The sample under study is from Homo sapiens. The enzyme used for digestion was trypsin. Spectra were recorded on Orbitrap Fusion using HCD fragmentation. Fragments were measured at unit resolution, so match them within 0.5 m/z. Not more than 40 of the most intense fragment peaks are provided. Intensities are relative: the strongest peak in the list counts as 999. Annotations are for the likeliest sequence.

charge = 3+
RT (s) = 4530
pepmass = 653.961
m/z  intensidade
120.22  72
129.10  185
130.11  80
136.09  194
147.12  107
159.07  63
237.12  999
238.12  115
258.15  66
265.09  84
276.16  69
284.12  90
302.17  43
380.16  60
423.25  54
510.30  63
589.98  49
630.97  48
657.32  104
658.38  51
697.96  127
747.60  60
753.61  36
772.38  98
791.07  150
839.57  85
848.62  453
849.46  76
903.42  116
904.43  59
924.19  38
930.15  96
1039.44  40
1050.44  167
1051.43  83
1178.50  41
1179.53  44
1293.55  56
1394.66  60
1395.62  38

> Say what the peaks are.
147.12 = y1, 276.16 = y2, 423.25 = y3, 510.30 = y4, 657.32 = y5, 772.38 = y6, 903.42 = y7, 1050.44 = y8, 1178.50 = y9, 589.98 = y9^2, 1293.55 = y10, 1394.66 = y11, 697.96 = y11^2, 747.60 = y12^2, 791.07 = y13^2, 848.62 = y14^2, 930.15 = y15^2, 265.09 = b2, 380.16 = b3, 284.12 = b5^2, 129.10 = y1-H2O, 258.15 = y2-H2O, 839.57 = y14-H2O^2, 1039.44 = b9-H2O, 237.12 = a2, 120.22 = Imm-F, 136.09 = Imm-Y, 658.38 = y5 iso1, 904.43 = y7 iso1, 1051.43 = y8 iso1, 1395.62 = y11 iso1

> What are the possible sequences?
TYDSVTDKFMDFSFEK
Probability correct: 99%

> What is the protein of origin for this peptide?
Ubiquitin carboxyl-terminal hydrolase 34 (USP34, Q70CQ2), residues 2212 to 2227.